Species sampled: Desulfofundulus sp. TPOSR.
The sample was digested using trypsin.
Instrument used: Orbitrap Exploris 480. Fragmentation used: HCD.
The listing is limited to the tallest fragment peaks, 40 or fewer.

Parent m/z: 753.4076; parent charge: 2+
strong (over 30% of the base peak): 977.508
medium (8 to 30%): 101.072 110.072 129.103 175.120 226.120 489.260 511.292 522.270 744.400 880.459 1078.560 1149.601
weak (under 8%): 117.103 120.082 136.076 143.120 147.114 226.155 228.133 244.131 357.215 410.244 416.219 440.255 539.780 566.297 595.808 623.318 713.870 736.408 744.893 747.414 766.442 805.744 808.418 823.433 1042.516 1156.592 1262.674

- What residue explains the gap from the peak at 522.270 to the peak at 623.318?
  It works out to 101.048, which fits threonine (T) (residue mass 101.048).

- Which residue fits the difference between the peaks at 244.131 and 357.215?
  Taking the difference yields 113.084, in agreement with leucine or isoleucine (L/I), residue mass 113.084.

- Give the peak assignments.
  175.120 = y1 +R, 522.270 = y4 +PSY, 623.318 = y5 +T, 736.408 = y6 +L, 823.433 = y7 +S, 880.459 = y8 +G, 977.508 = y9 +P, 489.260 = y9²⁺, 1078.560 = y10 +T, 539.780 = y10²⁺, 1149.601 = y11 +A, 1262.674 = y12 +L, 244.131 = b3 +GSV, 357.215 = b4 +L, 566.297 = y11-H2O²⁺, 226.120 = b3-H2O, 410.244 = b5-H2O, 511.292 = b6-H2O, 744.400 = p-H2O²⁺, 744.893 = p-NH3²⁺, 136.076 = immonium Y

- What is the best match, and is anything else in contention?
  GSVLATPGSLTPSYR, 99%

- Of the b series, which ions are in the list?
  b3 and b4.